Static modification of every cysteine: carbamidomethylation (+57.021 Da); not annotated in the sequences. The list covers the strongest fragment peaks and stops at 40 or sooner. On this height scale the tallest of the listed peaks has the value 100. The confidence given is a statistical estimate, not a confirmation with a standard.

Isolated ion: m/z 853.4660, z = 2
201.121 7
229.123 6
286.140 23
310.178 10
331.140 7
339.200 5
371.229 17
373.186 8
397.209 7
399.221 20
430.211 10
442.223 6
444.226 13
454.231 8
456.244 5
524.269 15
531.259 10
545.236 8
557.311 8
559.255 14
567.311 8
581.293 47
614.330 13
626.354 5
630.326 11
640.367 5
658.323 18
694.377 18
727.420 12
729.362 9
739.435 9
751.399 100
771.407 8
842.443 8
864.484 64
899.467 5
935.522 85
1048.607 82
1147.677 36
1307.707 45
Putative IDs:
- DLGICVLALGIGDVYK (prob. 0.99)
Error: +3.2 ppm; Bonds covered: 11 of 15; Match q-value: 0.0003; Residues whose order the peaks leave open: D1-G3, D13-V14, Y15-K16
Marked peaks: 201.121 is a(2), 286.140 is b(3), 310.178 is y(2), 371.229 is a(4), 399.221 is b(4), 430.211 is internal GICV, 444.226 is internal LGIC, 524.269 is y(4), 531.259 is a(5), 559.255 is b(5), 581.293 is y(5), 630.326 is a(6), 658.323 is b(6), 694.377 is y(6), 751.399 is y(7), 771.407 is b(7), 842.443 is b(8), 864.484 is y(8), 935.522 is y(9), 1048.607 is y(10), 1147.677 is y(11), 1307.707 is y(12)

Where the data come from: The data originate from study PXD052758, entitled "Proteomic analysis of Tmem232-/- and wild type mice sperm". The sample was prepared from Mus musculus. Sample details: material: sperm from caudal epididymis; time: 8 weeks old; multiplexed genotypes: Tmem232 knockout and wild type. The protease here was trypsin. Instrument | timsTOF Pro. Charge deconvolution was applied to those fragments whose charge was readable.